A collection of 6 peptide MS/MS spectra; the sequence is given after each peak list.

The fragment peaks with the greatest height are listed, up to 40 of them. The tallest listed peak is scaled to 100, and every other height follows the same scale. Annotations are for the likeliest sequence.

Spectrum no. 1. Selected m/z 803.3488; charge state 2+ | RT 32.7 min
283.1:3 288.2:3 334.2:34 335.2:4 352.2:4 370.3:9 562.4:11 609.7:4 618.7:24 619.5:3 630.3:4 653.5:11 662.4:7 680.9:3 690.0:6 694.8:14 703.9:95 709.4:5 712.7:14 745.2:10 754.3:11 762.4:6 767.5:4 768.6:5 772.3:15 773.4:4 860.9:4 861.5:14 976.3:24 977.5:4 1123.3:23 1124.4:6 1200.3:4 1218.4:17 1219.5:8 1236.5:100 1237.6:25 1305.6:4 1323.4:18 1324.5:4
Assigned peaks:
283.1	y2 +TY
370.3	y3 +S
630.3	y5 +FL
745.2	y6 +D
976.3	b9
1123.3	b10 +F
1236.5	b11 +L
1323.4	b12 +S
352.2	y3-H2O
772.3	b7-H2O
1218.4	b11-H2O
1305.6	b12-H2O
773.4	b7-H2O M+1
977.5	b9 M+1
1124.4	b10 M+1
1237.6	b11 M+1
1324.5	b12 M+1
Sequence: C[Carbamidomethyl]PTTC[Carbamidomethyl]GIADFLSTY
Confidence in the match: 0.90
Mods: carbamidomethylation on C1 and carbamidomethylation on C5 | Molecular formula: C69H104N16O24S2

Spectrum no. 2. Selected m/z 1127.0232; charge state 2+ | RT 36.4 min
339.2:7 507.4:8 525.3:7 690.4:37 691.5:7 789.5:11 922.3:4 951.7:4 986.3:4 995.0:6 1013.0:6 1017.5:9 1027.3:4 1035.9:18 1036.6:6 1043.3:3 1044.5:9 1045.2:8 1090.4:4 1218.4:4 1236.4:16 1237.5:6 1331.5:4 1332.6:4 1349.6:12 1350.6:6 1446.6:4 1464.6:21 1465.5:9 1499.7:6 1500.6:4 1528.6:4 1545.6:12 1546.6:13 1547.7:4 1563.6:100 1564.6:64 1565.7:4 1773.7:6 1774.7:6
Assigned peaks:
690.4	y6
789.5	y7 +V
1017.5	y9 +LD
1013.0	y17^2+
922.3	b7
1236.4	b10 +NAE
1349.6	b11 +L
1464.6	b12 +D
1563.6	b13 +V
1773.7	b15 +PI
995.0	b17^2+ +QS
1044.5	b18^2+ +V
1090.4	b9-NH3
1218.4	b10-H2O
1331.5	b11-H2O
1446.6	b12-H2O
1545.6	b13-H2O
1546.6	b13-NH3
691.5	y6 M+1
1237.5	b10 M+1
1350.6	b11 M+1
1465.5	b12 M+1
1547.7	b13-NH3 M+1
1564.6	b13 M+1
1774.7	b15 M+1
Sequence: IDC[Carbamidomethyl]EKM[Oxidation]ENAELDVPIQSVF
Confidence in the match: 0.99
Mods: carbamidomethylation on C3 and oxidation on M6 | Molecular formula: C96H153N23O35S2

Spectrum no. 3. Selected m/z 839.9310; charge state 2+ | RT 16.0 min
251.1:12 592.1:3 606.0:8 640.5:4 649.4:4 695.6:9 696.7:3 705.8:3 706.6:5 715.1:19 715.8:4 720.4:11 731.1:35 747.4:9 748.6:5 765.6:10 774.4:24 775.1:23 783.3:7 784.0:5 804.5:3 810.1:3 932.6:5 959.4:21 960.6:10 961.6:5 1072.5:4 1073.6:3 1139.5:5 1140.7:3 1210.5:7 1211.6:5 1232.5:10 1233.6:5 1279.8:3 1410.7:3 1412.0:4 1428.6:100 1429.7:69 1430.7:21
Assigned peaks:
747.4	y7
959.4	y9 +PD
1072.5	y10 +L
1232.5	y11 +C[Carbamidomethyl]
1428.6	y13 +PV
715.1	y13^2+
783.3	y14^2+ +H
251.1	b2 +IH
720.4	b6
932.6	b8 +PD
695.6	b12^2+
731.1	b13^2+ +A
1410.7	y13-H2O
705.8	y13-H2O^2+
774.4	b14^2+ or y14-H2O^2+
960.6	y9 M+1
1073.6	y10 M+1
1233.6	y11 M+1
1429.7	y13 M+1
Sequence: IHPVC[Carbamidomethyl]LPDRETAASL
Confidence in the match: 0.99
Mods: carbamidomethylation on C5 | Molecular formula: C72H119N21O23S

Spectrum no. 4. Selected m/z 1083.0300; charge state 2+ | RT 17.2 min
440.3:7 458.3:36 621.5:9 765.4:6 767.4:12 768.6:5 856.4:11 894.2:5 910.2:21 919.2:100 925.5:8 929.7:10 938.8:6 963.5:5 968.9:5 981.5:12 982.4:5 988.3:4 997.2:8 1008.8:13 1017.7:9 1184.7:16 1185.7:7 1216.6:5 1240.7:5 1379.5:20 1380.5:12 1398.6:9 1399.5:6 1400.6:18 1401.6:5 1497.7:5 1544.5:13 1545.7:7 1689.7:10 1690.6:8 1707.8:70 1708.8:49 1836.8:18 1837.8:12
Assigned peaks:
458.3	y5
621.5	y6 +Y
765.4	y8 +GS
981.5	y10 +SE
1240.7	y12 +C[Carbamidomethyl]V
1398.6	y14 +GT
1497.7	y15 +V
1836.8	y18 +PNK
919.2	y18^2+
968.9	y19^2+ +V
997.2	y20^2+ +G
767.4	b8
925.5	b10 +GT
1184.7	b12 +C[Carbamidomethyl]V
1400.6	b14 +SE
1544.5	b16 +GS
1707.8	b17 +Y
1017.7	b21^2+
440.3	y5-H2O
963.5	y10-H2O
910.2	y18-H2O^2+
1689.7	b17-H2O
768.6	b8 M+1
982.4	y10 M+1
1185.7	b12 M+1
1399.5	y14 M+1
1401.6	b14 M+1
1545.7	b16 M+1
1690.6	b17-H2O M+1
1708.8	b17 M+1
1837.8	y18 M+1
Sequence: TAGVPNKVGTC[Carbamidomethyl]VSEGSYPAGTL
Confidence in the match: 0.99
Mods: carbamidomethylation on C11 | Molecular formula: C92H149N25O33S

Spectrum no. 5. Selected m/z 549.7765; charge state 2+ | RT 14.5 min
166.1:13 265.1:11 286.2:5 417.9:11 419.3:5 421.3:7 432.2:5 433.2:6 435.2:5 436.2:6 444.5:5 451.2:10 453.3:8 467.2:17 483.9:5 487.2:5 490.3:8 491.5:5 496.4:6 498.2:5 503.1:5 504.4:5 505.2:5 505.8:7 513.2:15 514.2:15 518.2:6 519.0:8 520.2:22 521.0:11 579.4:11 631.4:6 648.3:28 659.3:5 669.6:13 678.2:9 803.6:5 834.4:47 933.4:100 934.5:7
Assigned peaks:
166.1	y1 +F
265.1	y2 +V
451.2	y4 +GE
579.4	y5 +Q
678.2	y6 +V
421.3	b3 +KYE
520.2	b4 +V
648.3	b5 +Q
834.4	b7 +GE
417.9	b7^2+
933.4	b8 +V
467.2	b8^2+
433.2	y4-H2O
503.1	b4-NH3
631.4	b5-NH3
934.5	b8 M+1
Sequence: KYEVQGEVF
Confidence in the match: 0.95
Mods: none | Molecular formula: C51H75N11O16

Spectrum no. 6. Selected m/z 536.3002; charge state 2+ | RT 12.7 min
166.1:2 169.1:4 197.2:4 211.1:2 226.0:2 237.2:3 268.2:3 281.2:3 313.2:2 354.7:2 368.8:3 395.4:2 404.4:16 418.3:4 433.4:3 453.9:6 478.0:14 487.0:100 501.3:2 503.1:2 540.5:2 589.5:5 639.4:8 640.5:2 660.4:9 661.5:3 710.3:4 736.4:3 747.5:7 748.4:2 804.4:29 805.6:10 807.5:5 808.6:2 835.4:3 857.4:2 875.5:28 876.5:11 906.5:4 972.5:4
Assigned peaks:
166.1	y1 +F
237.2	y2 +A
433.4	y4 +PV
589.5	y5 +R
660.4	y6 +A
747.5	y7 +S
804.4	y8 +G
875.5	y9 +A
972.5	y10 +P
487.0	y10^2+
197.2	b2 +VP
268.2	b3 +A
639.4	b7
736.4	b8 +P
835.4	b9 +V
906.5	b10 +A
857.4	y9-H2O
478.0	y10-H2O^2+
169.1	a2
807.5	a9
640.5	b7 M+1
661.5	y6 M+1
748.4	y7 M+1
805.6	y8 M+1
876.5	y9 M+1
Sequence: VPAGSARPVAF
Confidence in the match: 0.99
Mods: none | Molecular formula: C49H78N14O13

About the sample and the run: The sample was prepared from Homo sapiens. Pull-down from human plasma with the RAGE ectodomain, SDS-PAGE, in-gel reduction/alkylation, sequential trypsin then chymotrypsin digestion; nanoLC on a C18 PepMap column, LTQ-Orbitrap XL, positive ESI, DDA with top-9 CID. The protease here was chymotrypsin. These are CID spectra. Fragment tolerance: 0.5 m/z.